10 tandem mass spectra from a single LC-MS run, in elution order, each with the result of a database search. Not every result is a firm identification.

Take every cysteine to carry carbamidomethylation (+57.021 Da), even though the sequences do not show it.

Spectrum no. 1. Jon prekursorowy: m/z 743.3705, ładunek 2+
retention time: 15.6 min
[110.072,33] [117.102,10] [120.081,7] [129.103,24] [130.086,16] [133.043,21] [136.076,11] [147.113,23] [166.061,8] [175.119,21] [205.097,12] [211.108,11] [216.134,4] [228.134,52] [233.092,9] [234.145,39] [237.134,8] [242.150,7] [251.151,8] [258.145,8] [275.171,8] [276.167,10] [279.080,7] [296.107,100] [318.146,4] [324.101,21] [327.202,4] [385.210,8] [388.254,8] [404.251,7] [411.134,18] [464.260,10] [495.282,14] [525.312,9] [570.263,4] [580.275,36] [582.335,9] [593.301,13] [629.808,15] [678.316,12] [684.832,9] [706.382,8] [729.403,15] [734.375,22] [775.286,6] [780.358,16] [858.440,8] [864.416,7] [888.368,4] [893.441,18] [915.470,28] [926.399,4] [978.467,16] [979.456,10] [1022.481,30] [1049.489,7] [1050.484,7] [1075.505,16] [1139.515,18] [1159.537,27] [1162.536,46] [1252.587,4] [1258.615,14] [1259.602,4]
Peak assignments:
y1 +K 147.11
y2 +S 234.15
y4 +GI 404.25
y7 +SCE 780.36
y8 +L 893.44
y9 +E 1022.48
y10 +H 1159.54
y10++ 580.28
y11 +V 1258.62
y11++ 629.81
b2 +VQ 228.13
b3 +V 327.20
b4 +H 464.26
b5 +E 593.30
b6 +L 706.38
b10 1139.52
b10++ 570.26
b11 +I 1252.59
y1-H2O 129.10
y1-NH3 130.09
y2-H2O 216.13
y12-H2O++ 684.83
b2-NH3 211.11
precursor-H2O++ 734.38
internal VH 237.13
internal GIS 258.15
immonium H 110.07
immonium C(cam) 133.04
Best candidate: VQVHELSCEGISK
Confidence: 99%
Competing matches: none
PTMs: only the fixed ones

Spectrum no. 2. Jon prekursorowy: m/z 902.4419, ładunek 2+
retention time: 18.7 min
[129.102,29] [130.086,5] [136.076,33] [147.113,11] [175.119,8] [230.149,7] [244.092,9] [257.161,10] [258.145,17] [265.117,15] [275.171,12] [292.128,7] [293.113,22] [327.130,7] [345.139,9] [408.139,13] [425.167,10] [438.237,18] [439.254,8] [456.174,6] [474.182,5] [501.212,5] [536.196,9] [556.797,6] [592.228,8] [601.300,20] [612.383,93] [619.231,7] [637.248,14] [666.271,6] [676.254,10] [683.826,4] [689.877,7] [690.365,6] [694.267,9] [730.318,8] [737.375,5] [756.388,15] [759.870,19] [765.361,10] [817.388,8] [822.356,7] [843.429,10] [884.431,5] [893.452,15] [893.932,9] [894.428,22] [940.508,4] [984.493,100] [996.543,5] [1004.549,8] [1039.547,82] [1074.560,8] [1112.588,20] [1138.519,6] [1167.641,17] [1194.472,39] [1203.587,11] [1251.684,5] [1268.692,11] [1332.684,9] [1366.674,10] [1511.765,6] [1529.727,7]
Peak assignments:
y1 +K 147.11
y2 +Q 275.17
y3 +Y 438.24
y4 +Y 601.30
y6 +LE 843.43
y8 +PV 1039.55
y9 +K 1167.64
y10 +T 1268.69
y12 +DQ 1511.77
y12++ 756.39
b2 +YE 293.11
b3 +D 408.14
b4 +Q 536.20
b5 +T 637.25
b9 1074.56
b10 +E 1203.59
b11 +Y 1366.67
b11++ 683.83
b12 +Y 1529.73
b12++ 765.36
y1-H2O 129.10
y1-NH3 130.09
y2-H2O 257.16
y2-NH3 258.15
y10-NH3 1251.68
y11-H2O++ 689.88
y11-NH3++ 690.37
b5-H2O 619.23
a2 265.12
precursor-H2O++ 893.45
precursor-NH3++ 893.93
internal TK 230.15
internal DQ 244.09
internal YQ 292.13
internal DQT-H2O 327.13
internal DQT 345.14
internal PVLE 439.25
internal EYY 456.17
internal EDQT 474.18
immonium Y 136.08
Best candidate: YEDQTKPVLEYYQK
Confidence: 99%
Competing matches: none
PTMs: none

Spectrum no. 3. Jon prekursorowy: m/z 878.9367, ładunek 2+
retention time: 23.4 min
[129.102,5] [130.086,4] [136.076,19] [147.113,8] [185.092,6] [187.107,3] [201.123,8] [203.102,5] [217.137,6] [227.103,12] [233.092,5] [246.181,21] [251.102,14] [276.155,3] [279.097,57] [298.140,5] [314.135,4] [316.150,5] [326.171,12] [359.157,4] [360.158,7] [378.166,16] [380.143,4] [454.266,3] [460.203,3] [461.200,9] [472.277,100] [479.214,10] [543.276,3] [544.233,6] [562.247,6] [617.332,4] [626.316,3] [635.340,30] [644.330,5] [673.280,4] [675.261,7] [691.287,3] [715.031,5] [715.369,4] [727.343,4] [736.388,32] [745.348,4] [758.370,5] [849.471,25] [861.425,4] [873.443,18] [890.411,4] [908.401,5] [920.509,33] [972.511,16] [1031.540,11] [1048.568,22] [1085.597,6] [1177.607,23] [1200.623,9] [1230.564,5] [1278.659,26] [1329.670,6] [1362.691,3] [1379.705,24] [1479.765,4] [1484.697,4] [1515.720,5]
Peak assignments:
y1 +K 147.11
y2 +V 246.18
y4 +PE 472.28
y5 +Y 635.34
y6 +T 736.39
y7 +L 849.47
y8 +A 920.51
y9 +Q 1048.57
y10 +E 1177.61
y11 +T 1278.66
y12 +T 1379.71
b2 +YD 279.10
b3 +V 378.17
b4 +T 479.21
b8 908.40
y1-H2O 129.10
y1-NH3 130.09
y4-H2O 454.27
y5-H2O 617.33
y9-NH3 1031.54
y12-NH3 1362.69
b3-H2O 360.16
b4-H2O 461.20
b5-H2O 562.25
b6-H2O 691.29
a2 251.10
internal TT-H2O 185.09
internal VT 201.12
internal TT 203.10
internal PE 227.10
internal DVT-H2O 298.14
internal DVT 316.15
internal PEV 326.17
internal TEQ 359.16
internal TTEQ 460.20
immonium Y 136.08
Best candidate: YDVTTEQALTYPEVK
Confidence: 99%
Competing matches: none
PTMs: none

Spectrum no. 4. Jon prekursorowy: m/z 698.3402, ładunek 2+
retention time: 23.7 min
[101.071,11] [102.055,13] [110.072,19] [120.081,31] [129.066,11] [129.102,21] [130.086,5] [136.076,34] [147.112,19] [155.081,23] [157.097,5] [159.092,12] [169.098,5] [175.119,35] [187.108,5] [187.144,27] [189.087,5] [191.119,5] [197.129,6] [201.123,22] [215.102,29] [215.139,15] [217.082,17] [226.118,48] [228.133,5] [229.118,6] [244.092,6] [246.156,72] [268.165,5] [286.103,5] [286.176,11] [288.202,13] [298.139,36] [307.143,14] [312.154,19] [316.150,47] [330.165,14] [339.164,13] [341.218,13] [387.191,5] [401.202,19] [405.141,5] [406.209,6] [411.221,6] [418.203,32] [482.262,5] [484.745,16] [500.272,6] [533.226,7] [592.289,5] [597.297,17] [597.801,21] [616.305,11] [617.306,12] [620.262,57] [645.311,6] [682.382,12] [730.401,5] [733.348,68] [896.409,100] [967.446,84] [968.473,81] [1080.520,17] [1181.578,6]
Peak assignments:
y1 +R 175.12
y2 +A 246.16
y4 +GD 418.20
y5 +D 533.23
y6 +S 620.26
y7 +L 733.35
y8 +Y 896.41
y9 +A 967.45
y10 +L 1080.52
y11 +T 1181.58
b2 +VD 215.10
b3 +T 316.15
b5 +LA 500.27
b3-H2O 298.14
b4-H2O 411.22
b5-H2O 482.26
a2 187.11
internal TL-CO 187.14
internal DT-CO 189.09
internal TL-H2O 197.13
internal LS 201.12
internal TL 215.14
internal DT 217.08
internal GDA 244.09
internal TLA-H2O 268.17
internal TLA 286.18
internal DTL-H2O 312.15
internal DTL 330.17
internal DTLA 401.20
immonium Y 136.08
Best candidate: VDTLAYLSDGDAR
Confidence: 99%
Competing matches: none
PTMs: none

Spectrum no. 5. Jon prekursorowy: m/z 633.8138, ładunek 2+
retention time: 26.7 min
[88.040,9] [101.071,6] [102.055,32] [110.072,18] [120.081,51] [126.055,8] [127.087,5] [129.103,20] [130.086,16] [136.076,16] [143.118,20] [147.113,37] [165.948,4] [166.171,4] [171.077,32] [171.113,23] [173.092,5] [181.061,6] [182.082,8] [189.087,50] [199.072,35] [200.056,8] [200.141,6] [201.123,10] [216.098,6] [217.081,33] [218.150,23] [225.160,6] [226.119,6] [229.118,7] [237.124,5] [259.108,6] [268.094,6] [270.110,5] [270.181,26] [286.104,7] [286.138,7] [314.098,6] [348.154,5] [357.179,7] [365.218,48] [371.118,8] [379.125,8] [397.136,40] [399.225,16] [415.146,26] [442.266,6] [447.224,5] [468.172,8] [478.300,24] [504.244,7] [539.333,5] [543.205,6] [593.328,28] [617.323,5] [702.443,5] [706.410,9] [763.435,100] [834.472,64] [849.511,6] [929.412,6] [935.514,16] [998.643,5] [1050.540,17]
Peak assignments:
y1 +K 147.11
y2 +A 218.15
y3 +F 365.22
y4 +I 478.30
y5 +D 593.33
y6 +L 706.41
y7 +G 763.44
y8 +A 834.47
y9 +T 935.51
y10 +N(deam) 1050.54
b2 +ES 217.08
y1-H2O 129.10
y1-NH3 130.09
y2-H2O 200.14
y2-NH3 201.12
b2-H2O 199.07
b3-H2O 314.10
b4-H2O 415.15
b6-H2O 543.21
a1 102.06
a2 189.09
internal GL-CO 143.12
internal GL 171.11
internal TA 173.09
internal LD 229.12
internal GLD 286.14
internal AGLD 357.18
internal GLDI 399.23
internal DIFA 447.22
immonium D 88.04
immonium F 120.08
Best candidate: ESN(deam)TAGLDIFAK
Confidence: 99%
Competing matches: none
PTMs: deamidation on N3

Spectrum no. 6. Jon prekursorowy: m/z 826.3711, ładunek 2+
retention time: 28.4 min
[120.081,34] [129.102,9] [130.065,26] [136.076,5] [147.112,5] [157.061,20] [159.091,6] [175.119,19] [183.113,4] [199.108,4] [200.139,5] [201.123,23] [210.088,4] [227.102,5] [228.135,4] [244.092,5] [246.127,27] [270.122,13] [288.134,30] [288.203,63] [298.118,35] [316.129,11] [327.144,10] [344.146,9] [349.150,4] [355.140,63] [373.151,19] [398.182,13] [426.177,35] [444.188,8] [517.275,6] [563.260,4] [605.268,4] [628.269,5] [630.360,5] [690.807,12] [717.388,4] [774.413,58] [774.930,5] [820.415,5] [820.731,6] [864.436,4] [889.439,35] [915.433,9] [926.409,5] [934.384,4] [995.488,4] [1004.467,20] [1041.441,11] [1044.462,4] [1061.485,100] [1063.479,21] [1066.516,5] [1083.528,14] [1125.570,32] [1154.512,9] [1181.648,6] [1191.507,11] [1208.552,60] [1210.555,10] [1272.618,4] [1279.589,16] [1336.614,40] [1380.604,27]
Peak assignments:
y1 +R 175.12
y2 +I 288.20
y4 +ND 517.28
y5 +L 630.36
y6 +S 717.39
y7 +G 774.41
y8 +D 889.44
y9 +D 1004.47
y10 +G 1061.49
y11 +F 1208.55
y12 +A 1279.59
y13 +G 1336.61
b2 +EW 316.13
b3 +G 373.15
b4 +A 444.19
y10-NH3 1044.46
b2-H2O 298.12
b3-H2O 355.14
b4-H2O 426.18
a2 288.13
internal SL-H2O 183.11
internal LN-CO 200.14
internal SL 201.12
internal LN 228.14
immonium F 120.08
immonium W 159.09
Best candidate: EWGAFGDDGSLNDIR
Confidence: 99%
Competing matches: none
PTMs: none

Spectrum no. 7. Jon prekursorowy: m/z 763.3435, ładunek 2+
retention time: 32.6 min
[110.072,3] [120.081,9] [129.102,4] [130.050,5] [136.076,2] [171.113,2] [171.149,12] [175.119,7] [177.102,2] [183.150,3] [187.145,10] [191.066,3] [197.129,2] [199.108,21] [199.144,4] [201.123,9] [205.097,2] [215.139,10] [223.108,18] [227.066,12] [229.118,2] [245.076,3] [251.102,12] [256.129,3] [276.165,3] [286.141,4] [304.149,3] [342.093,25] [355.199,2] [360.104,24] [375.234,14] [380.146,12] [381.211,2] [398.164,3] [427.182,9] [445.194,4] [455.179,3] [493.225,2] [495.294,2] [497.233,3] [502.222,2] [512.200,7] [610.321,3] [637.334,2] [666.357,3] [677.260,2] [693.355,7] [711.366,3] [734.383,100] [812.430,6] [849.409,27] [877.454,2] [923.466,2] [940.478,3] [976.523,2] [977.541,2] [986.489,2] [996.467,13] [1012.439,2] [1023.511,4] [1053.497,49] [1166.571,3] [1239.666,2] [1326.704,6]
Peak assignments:
y1 +R 175.12
y2 +T 276.17
y3 +V 375.23
y5 +FD 637.33
y6 +P 734.38
y7 +D 849.41
y8 +F 996.47
y9 +G 1053.50
y10 +L 1166.57
b2 +ED 245.08
b3 +D 360.10
b2-H2O 227.07
b3-H2O 342.09
b4-H2O 455.18
b5-H2O 512.20
internal LG 171.11
internal GF-CO 177.10
internal VT 201.12
internal GF 205.10
internal DL 229.12
internal DLG 286.14
immonium F 120.08
Best candidate: EDDLGFDPFDVTR
Confidence: 99%
Competing matches: none
PTMs: none

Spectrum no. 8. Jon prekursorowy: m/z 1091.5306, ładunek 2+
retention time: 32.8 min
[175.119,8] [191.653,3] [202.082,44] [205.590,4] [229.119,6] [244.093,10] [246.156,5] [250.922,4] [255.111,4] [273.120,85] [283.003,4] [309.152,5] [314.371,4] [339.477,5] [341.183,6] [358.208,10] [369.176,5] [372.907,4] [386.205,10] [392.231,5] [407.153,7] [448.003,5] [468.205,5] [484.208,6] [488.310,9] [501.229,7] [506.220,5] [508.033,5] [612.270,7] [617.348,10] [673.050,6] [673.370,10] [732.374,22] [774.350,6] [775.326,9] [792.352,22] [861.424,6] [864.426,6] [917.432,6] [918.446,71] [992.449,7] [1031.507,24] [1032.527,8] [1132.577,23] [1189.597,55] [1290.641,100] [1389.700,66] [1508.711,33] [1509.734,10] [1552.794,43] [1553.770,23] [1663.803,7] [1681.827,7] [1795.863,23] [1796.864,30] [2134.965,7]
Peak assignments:
y4 488.31
y5 +E 617.35
y6 +D 732.37
y7 +E 861.42
y8 +G 918.45
y9 +I 1031.51
y10 +T 1132.58
y11 +G 1189.60
y12 +T 1290.64
y13 +V 1389.70
y14 +Y 1552.79
y16 +DQ 1795.86
b2 +SN 202.08
b3 +A 273.12
b4 +I 386.21
b5 +D 501.23
b7 +QY 792.35
b9 +VT 992.45
y15-NH3 1663.80
b3-H2O 255.11
b4-NH3 369.18
b5-NH3 484.21
b6-NH3 612.27
b7-H2O 774.35
b7-NH3 775.33
a4 358.21
internal ID 229.12
internal DQ 244.09
y16 isotope 1796.86
Best candidate: SNAIDQYVTGTIGEDEDLIK at M+1
Confidence: 90%
Competing matches: none
PTMs: none

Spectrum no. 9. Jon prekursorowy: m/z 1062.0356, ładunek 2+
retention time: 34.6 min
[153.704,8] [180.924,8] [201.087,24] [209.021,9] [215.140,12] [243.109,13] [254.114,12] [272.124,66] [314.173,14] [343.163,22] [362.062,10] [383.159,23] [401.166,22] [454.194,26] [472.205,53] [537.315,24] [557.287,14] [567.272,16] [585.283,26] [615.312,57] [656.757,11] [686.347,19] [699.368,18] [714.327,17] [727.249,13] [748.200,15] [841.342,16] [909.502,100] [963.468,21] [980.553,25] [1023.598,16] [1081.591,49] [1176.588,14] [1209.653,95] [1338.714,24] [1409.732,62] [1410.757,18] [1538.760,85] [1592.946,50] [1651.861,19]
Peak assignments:
y2 +HS 243.11
y6 699.37
y8 +PL 909.50
y9 +A 980.55
y10 +T 1081.59
y12 +GA 1209.65
y13 +E 1338.71
y14 +A 1409.73
y15 +E 1538.76
y16 +I 1651.86
b2 +EA 201.09
b3 +A 272.12
b4 +E 401.17
b5 +A 472.21
b6 +I 585.28
b7 +E 714.33
b3-H2O 254.11
b4-H2O 383.16
b5-H2O 454.19
b6-H2O 567.27
internal LT 215.14
internal EAI 314.17
internal AAEA 343.16
Best candidate: EAAEAIEAEGATAPLTELLHS
Confidence: 90%
Competing matches: none
PTMs: none

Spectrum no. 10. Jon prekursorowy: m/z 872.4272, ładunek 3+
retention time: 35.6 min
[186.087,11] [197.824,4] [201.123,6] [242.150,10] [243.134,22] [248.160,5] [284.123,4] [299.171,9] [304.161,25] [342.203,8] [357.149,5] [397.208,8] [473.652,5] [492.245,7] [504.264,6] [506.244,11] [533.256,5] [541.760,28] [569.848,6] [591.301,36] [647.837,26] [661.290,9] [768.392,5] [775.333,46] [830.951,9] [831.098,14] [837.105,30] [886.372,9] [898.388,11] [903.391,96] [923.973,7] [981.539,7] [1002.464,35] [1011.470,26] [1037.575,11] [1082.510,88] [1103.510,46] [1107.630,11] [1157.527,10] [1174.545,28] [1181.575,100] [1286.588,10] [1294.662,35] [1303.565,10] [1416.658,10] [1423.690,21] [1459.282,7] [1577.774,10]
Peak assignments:
y2 +ER 304.16
y5 +NQD 661.29
y6 +N 775.33
y7 +Q 903.39
y8 +V 1002.46
y9 +T 1103.51
y10 +A 1174.55
y12 +LE 1416.66
y7-NH3 886.37
y10-NH3 1157.53
b8-NH3 898.39
b9-NH3 1011.47
b9-NH3++ 506.24
b10-NH3 1082.51
b10-NH3++ 541.76
b11-NH3 1181.58
b11-NH3++ 591.30
b12-NH3 1294.66
b12-NH3++ 647.84
b13-NH3 1423.69
internal TV 201.12
internal EI 243.13
internal VLE 342.20
internal QNN 357.15
Best candidate: QTDDLRGEIAVLEATVQNNQDER at M+1
Confidence: 80%
Competing matches: Q(deam)TDDLRGEIAVLEATVQNNQDER, 5%
Either deamidation, or the instrument picked a heavier isotope.

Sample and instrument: The sample was sourced from Homo sapiens. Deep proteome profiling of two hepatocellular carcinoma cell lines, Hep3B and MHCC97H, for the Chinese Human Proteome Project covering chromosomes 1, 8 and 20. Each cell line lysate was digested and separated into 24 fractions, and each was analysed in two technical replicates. MS/MS fragmentation: HCD.